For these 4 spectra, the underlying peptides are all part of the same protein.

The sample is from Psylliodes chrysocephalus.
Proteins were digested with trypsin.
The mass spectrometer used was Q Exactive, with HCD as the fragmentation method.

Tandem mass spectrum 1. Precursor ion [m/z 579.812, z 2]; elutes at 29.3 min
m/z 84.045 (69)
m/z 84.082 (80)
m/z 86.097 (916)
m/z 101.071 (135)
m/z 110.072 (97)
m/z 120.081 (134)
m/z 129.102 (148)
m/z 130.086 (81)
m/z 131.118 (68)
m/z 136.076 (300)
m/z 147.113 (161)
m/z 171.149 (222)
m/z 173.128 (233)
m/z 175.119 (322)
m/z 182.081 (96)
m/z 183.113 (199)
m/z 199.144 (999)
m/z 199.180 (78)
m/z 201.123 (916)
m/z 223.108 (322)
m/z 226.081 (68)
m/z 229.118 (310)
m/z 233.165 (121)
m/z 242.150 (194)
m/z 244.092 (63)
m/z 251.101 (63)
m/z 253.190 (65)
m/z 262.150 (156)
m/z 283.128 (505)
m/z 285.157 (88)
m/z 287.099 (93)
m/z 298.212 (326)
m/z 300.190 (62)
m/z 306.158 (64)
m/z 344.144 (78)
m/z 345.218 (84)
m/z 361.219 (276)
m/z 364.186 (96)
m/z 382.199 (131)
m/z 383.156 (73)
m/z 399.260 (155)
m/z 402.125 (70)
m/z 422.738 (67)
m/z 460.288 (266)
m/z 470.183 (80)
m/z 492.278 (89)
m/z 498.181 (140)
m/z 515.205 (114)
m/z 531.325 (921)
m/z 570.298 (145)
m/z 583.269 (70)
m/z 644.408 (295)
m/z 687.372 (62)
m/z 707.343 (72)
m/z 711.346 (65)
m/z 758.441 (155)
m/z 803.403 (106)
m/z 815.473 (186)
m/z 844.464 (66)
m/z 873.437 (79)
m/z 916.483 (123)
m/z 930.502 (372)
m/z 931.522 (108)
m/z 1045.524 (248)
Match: LDDGNIAVVSR (near certain)
Ions assigned: y1 175.119 | y2 262.150 | y3 361.219 | y4 460.288 | y5 531.325 | y6 644.408 | y8 815.473 | y9 930.502 | y10 1045.524 | b2 229.118 | b3 344.144 | b5 515.205 | b4-H2O 383.156 | b5-NH3 498.181 | a2 201.123 | int VV-CO 171.149 | int VV 199.144 | int GNI 285.157 | int DGN 287.099 | int DDGN 402.125 | L/I immonium 86.097

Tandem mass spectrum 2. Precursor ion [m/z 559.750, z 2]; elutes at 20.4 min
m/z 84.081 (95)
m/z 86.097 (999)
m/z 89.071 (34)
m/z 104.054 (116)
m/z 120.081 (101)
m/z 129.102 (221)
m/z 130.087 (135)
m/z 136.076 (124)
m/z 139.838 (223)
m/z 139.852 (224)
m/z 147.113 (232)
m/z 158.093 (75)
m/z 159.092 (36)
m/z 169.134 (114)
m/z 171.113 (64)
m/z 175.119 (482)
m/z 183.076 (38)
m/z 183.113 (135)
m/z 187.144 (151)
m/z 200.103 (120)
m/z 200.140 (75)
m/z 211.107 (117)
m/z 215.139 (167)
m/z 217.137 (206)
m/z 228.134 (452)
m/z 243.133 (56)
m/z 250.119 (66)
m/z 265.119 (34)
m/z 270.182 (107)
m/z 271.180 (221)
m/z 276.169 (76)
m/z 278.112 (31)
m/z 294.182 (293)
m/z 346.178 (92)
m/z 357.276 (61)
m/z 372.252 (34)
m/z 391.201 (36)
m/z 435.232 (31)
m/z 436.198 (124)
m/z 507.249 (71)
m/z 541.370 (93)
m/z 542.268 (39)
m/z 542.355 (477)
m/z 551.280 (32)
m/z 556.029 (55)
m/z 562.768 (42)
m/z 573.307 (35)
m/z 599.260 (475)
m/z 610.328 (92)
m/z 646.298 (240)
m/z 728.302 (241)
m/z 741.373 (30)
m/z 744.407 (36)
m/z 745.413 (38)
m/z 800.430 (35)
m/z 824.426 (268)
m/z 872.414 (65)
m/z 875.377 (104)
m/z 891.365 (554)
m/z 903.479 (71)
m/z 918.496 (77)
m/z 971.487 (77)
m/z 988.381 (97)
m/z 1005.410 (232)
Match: INYEYC[Carbamidomethyl]TR (near certain)
Ions assigned: y1 175.119 | y2 276.169 | y3 436.198 | y4 599.260 | y5 728.302 | y6 891.365 | y7 1005.410 | b2 228.134 | b3 391.201 | y1-NH3 158.093 | y7-NH3 988.381 | b2-NH3 211.107 | a2 200.140 | int NY-CO 250.119 | int NY 278.112 | L/I immonium 86.097 | Y immonium 136.076

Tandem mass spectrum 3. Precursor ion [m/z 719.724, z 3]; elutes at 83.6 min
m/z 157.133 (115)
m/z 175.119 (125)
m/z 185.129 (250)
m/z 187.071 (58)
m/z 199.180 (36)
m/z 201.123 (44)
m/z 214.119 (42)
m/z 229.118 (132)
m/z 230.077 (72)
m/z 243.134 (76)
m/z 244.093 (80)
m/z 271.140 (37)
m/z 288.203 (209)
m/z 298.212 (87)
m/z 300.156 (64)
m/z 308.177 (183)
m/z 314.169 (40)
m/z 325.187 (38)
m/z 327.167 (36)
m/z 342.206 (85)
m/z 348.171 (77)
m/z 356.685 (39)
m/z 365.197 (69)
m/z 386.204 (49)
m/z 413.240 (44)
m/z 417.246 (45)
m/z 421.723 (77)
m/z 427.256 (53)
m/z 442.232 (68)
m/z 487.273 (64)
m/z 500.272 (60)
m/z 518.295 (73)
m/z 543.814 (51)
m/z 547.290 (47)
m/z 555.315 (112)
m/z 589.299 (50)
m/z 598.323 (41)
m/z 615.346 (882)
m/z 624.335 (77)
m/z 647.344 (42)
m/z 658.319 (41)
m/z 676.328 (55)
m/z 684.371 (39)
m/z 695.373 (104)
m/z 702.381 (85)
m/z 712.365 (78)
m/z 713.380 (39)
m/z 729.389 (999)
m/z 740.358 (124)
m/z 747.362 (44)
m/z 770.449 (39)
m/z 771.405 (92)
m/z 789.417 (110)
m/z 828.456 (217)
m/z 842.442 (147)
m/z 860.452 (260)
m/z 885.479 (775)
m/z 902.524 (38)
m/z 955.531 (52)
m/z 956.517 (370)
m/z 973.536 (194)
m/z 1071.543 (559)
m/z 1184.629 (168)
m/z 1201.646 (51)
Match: LALEGAFSALLDAGVNPTEIR (near certain)
Ions assigned: y1 175.119 | y2 288.203 | y3 417.246 | y4 518.295 | y5 615.346 | y5²⁺ 308.177 | y6 729.389 | y6²⁺ 365.197 | y7 828.456 | y8 885.479 | y9 956.517 | y10 1071.543 | y11 1184.629 | b2 185.129 | b3 298.212 | b4 427.256 | b6 555.315 | b7 702.381 | b8 789.417 | b9 860.452 | b10 973.536 | b12 1201.646 | y5-NH3 598.323 | y6-NH3 712.365 | y6-NH3²⁺ 356.685 | b7-H2O 684.371 | b8-H2O 771.405 | b9-H2O 842.442 | b10-H2O 955.531 | a2 157.133 | int EG 187.071 | int LD-CO 201.123 | int VN 214.119 | int LD 229.118 | int LE 243.134 | int DAG 244.093 | int GVN 271.140 | int LEG 300.156 | int ALE 314.169 | int ALLD 413.240

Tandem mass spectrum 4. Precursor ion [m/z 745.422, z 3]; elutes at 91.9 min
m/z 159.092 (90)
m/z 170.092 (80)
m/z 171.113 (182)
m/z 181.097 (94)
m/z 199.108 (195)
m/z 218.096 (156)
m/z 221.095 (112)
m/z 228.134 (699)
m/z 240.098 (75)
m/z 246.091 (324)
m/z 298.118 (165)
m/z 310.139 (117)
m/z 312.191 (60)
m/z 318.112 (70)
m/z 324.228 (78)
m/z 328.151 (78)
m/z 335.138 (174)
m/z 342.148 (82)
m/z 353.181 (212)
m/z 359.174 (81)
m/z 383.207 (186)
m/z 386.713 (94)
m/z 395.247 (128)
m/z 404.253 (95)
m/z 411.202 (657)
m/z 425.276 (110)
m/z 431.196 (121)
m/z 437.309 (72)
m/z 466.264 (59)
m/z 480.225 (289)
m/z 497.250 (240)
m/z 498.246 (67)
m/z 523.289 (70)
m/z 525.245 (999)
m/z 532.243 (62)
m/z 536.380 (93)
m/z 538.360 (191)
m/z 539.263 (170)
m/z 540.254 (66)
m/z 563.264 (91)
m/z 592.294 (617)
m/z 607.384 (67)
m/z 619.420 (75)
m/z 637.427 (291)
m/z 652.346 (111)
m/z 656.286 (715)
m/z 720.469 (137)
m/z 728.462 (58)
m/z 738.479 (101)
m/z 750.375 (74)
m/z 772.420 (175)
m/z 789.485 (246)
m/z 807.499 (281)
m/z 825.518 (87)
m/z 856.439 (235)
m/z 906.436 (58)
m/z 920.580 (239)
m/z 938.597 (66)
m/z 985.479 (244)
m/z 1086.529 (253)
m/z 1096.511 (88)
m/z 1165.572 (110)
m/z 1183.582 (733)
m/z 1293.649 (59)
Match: TPILLVTSLIPTEGFINFMK (near certain)
Ions assigned: y4 539.263 | y5 652.346 | y7 856.439 | y8 985.479 | y9 1086.529 | y10 1183.582 | y10²⁺ 592.294 | b2 199.108 | b3 312.191 | b4 425.276 | b5 538.360 | b6 637.427 | b7 738.479 | b8 825.518 | b9 938.597 | y10-H2O 1165.572 | b2-H2O 181.097 | b6-H2O 619.420 | b7-H2O 720.469 | b8-H2O 807.499 | b9-H2O 920.580 | a2 171.113 | int PTE-H2O 310.139 | int PIL 324.228 | int PTE 328.151 | int PILL 437.309 | int PTEGF 532.243 | int PILLV 536.380

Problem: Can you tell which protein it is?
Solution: Uncharacterized protein (PSYICH_LOCUS14928, A0A9P0GMS7).